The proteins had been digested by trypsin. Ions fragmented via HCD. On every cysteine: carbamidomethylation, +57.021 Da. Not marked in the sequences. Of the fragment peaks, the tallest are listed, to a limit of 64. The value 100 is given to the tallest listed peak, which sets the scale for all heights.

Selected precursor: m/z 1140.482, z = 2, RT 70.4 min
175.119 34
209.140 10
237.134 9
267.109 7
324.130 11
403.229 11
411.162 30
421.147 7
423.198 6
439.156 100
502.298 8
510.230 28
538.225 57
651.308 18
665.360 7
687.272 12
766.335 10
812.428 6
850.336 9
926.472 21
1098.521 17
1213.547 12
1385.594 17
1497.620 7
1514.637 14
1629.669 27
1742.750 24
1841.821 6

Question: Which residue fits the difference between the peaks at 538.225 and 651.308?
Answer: The difference is 113.083, which corresponds to leucine or isoleucine (L/I), residue mass 113.084.

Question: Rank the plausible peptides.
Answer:
* DGEHVIDQ[Deamidated]GDDGDNFYVIDR: 90%

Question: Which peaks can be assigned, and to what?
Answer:
y1+ 175.119
internal HV-CO 209.140
internal HV 237.134
internal EH 267.109
internal GEH 324.130
y3+ 403.229
a4+ 411.162
b4-H2O+ 421.147
internal GEHV 423.198
b4+ 439.156
y4+ 502.298
a5+ 510.230
b5+ 538.225
b6+ 651.308
y5+ 665.360
b7+ 766.335
y6+ 812.428
y7+ 926.472
y9+ 1098.521
y10+ 1213.547
y12+ 1385.594
y13-NH3+ 1497.620
y13+ 1514.637
y14+ 1629.669
y15+ 1742.750
y16+ 1841.821

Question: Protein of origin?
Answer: cAMP-dependent protein kinase type II-beta regulatory subunit (PRKAR2B, P31323), residues 177 to 196.

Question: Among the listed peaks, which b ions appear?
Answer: b4, b5, b6 and b7.

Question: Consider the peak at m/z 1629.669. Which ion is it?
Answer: m/z 1629.669 is due to y14+, that is, the last 14 residues (DQGDDGDNFYVIDR), charge 1+.

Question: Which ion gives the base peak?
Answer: Ion b4+ is the peak at m/z 439.156: the first 4 residues (DGEH), charge 1+.